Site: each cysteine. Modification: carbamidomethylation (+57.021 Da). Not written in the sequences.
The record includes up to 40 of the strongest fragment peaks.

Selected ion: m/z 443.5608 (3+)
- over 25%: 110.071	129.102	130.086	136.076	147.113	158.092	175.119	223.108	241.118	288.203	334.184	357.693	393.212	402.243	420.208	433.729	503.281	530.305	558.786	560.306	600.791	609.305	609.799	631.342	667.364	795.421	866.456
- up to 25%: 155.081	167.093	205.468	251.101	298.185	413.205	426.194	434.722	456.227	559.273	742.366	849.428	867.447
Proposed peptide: not identified

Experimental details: The sample was obtained from Homo sapiens. Recorded for this sample: material: anti-Flag immunoprecipitate from whole-cell lysate; extract: Flag affinity pull-down, SDS-PAGE gel bands. The protein sample was treated with trypsin for digestion. Instrument used: Q Exactive HF. Fragmentation used: HCD.